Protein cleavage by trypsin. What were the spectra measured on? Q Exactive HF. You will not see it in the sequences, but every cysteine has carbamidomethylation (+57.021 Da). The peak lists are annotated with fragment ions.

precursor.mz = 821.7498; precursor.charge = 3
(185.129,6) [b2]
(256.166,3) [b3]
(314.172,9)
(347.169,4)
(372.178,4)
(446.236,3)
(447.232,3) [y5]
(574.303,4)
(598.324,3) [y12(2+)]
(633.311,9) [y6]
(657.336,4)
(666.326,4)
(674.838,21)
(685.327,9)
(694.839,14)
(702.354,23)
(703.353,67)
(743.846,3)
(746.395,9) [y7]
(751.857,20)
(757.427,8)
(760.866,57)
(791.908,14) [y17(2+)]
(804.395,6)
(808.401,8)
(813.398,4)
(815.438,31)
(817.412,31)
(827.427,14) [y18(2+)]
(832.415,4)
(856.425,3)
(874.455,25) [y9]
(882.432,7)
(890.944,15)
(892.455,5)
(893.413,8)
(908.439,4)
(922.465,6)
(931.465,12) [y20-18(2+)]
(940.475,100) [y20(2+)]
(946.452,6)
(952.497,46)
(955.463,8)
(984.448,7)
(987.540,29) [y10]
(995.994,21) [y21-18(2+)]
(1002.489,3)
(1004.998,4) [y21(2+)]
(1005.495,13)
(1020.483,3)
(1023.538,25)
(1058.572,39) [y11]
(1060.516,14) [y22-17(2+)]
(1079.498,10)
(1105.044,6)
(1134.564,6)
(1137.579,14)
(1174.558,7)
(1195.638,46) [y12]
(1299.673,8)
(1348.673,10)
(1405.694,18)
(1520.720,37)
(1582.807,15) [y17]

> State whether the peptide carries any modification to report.
Modifications to report: none.

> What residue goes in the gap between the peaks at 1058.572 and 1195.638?
The step is 137.066; histidine (H) has residue mass 137.059 and matches it.

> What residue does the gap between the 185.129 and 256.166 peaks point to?
Gap: 71.037 | Match: alanine (A) | Residue mass: 71.037

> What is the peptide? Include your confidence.
LAAAQEPEASGSGVHALGALWGGASR (near certain)

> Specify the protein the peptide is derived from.
Uncharacterized protein (BN1205_040910, A0A0F7UNC9, Toxoplasma gondii), residues 520 to 545; the same sequence is also encoded elsewhere (other genes: 1).

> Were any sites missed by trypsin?
It has none.